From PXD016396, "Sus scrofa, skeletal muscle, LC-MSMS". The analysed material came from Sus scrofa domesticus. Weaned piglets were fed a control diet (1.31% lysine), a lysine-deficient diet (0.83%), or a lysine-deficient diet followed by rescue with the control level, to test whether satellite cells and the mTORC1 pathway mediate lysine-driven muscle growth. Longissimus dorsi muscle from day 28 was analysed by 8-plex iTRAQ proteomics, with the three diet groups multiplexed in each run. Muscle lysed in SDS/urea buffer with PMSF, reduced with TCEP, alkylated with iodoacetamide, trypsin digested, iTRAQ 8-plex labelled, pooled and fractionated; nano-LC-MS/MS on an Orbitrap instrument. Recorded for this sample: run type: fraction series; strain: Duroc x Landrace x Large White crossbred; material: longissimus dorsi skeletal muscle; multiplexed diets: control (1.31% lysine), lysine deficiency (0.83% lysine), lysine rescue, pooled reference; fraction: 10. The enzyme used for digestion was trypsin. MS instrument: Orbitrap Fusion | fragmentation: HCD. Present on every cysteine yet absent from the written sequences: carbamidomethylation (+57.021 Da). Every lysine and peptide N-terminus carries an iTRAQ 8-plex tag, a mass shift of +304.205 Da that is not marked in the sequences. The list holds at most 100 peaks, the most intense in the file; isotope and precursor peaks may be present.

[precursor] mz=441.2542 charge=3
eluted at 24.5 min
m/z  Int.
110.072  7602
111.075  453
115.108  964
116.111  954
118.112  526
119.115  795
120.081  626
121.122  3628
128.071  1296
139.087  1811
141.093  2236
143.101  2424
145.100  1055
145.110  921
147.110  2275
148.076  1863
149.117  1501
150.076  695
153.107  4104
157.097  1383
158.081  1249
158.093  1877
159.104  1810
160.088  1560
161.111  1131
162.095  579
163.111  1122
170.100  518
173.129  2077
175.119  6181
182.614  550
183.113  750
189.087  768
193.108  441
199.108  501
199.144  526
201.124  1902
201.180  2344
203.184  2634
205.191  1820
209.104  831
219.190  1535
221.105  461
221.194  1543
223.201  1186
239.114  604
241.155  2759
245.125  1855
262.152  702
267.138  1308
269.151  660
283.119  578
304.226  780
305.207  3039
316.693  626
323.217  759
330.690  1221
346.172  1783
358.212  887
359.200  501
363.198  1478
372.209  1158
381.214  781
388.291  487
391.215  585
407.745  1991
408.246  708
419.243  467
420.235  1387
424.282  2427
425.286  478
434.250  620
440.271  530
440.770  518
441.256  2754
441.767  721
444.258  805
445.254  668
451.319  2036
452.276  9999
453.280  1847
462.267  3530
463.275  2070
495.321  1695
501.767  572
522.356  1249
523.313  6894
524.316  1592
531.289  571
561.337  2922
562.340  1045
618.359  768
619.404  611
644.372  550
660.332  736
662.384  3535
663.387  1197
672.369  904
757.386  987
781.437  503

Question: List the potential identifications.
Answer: FAHTVVTSR (confident)

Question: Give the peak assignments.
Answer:
m/z 452.276: b1
m/z 110.072: imm(H)
m/z 523.313: b2
m/z 175.119: y1
m/z 121.122: tag reporter
m/z 662.384: y6
m/z 462.267: y4
m/z 561.337: y5
m/z 441.256: precursor+++
m/z 424.282: a1
m/z 173.129: int. TV-CO
m/z 463.275: y4 M+1
m/z 201.124: int. TV
m/z 158.093: y1-NH3
m/z 245.125: y2-NH3
m/z 453.280: b1 M+1
m/z 346.172: y3-NH3
m/z 495.321: a2
m/z 524.316: b2 M+1
m/z 363.198: y3
m/z 330.690: b3++
m/z 663.387: y6 M+1
m/z 372.209: b4-H2O++
m/z 562.340: y5 M+1
m/z 115.108: tag reporter
m/z 116.111: tag reporter
m/z 209.104: int. AH
m/z 444.258: y4-H2O
m/z 119.115: tag reporter
m/z 381.214: b4++
m/z 189.087: int. TS
m/z 183.113: int. TV-H2O
m/z 262.152: y2
m/z 239.114: int. HT
m/z 391.215: y7-H2O++
m/z 644.372: y6-H2O
m/z 118.112: tag reporter
m/z 199.144: int. VV
m/z 781.437: y7-H2O
m/z 425.286: a1 M+1
m/z 221.105: int. HT-H2O
m/z 111.075: imm(H) M+1

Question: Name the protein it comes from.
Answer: Inter-alpha-trypsin inhibitor heavy chain H4 (ITIH4, P79263), residues 47 to 55; it is shared, with other genes numbering 14.